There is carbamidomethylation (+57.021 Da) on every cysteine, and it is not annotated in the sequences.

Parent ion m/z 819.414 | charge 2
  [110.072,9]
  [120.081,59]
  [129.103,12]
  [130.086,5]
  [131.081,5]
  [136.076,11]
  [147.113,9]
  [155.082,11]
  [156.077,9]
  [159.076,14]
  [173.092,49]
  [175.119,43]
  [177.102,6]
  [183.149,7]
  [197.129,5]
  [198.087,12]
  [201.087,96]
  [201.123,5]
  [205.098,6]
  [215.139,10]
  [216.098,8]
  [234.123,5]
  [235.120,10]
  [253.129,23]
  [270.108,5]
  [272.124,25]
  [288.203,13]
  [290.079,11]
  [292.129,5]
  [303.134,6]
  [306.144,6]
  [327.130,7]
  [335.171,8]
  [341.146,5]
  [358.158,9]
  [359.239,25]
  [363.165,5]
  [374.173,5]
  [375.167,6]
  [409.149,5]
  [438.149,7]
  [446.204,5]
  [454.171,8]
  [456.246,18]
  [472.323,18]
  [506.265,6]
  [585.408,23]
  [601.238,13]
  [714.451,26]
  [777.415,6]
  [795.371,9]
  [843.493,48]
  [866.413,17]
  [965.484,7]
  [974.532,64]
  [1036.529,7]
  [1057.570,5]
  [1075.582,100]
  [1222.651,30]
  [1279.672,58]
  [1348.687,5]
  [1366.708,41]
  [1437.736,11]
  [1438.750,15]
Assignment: AEASGFTMEELLALR (confident)
PTMs: none | Molecular formula: C71H116N18O24S | Monoisotopic mass: 1636.8131 Da | Bond coverage: 13 of 14 | Measured neutral mass: 1636.813 Da | Residues whose order the peaks leave open: A1-E2
Fragment annotation:
ion	m/z
y1	175.119
y2	288.203
y3	359.239
y4	472.323
y5	585.408
y6	714.451
y7	843.493
y8	974.532
y9	1075.582
y10	1222.651
y11	1279.672
y12	1366.708
y13	1437.736
b2	201.087
b3	272.124
y9-H2O	1057.570
y12-H2O	1348.687
b4-H2O	341.146
a2	173.092
int AS-CO	131.081
int AS	159.076
int GF-CO	177.102
int ASG-H2O	198.087
int GF	205.098
int ASG	216.098
int SGF	292.129
int GFT	306.144
int ASGF	363.165
immonium F	120.081
y13 iso1	1438.750

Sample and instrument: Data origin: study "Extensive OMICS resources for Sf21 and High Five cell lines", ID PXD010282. Species in the dataset: Spodoptera frugiperda and Trichoplusia ni. Experimental condition: strain: Sf21; material: cells; extract: tryptic peptides, high pH reversed-phase prefractionated; method: MaxQuant Andromeda peak list, HCD FTMS. The proteins were cleaved with trypsin. Fragments with a clear isotope pattern were recalculated as singly charged ions.